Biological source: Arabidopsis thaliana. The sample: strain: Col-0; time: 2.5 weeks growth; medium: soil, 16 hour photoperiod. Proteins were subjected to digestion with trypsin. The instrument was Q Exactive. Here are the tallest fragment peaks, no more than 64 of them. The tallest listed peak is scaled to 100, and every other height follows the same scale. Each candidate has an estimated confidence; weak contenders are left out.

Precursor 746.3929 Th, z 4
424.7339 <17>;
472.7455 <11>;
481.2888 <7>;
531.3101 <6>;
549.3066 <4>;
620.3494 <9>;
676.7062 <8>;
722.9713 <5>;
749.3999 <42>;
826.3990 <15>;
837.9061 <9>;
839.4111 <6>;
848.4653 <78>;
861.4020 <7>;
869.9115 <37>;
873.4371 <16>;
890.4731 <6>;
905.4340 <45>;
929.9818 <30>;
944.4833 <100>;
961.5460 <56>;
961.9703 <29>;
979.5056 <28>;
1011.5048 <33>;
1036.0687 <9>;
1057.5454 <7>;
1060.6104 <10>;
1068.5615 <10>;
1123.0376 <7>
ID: IHAVQAEVLVLASGKDM(+15.99)M(+15.99)LPSQEEAKR, 0.90
Modified residues: oxidation on M17 and oxidation on M18
Calculated mass: 2981.5314 Da
Observed mass: 2981.542 Da
Interpreted peaks:
944.4833,y8
472.7455,y8^2
1057.5454,y9
826.3990,y14^2
869.9115,y15^2
905.4340,y16^2
961.9703,y17^2
1011.5048,y18^2
549.3066,b5
620.3494,b6
749.3999,b7
848.4653,b8
424.7339,b8^2
961.5460,b9
1060.6104,b10
1068.5615,b20^2
837.9061,y15-CH4SO^2
861.4020,y15-NH3^2
979.5056,y18-CH4SO^2
531.3101,b5-H2O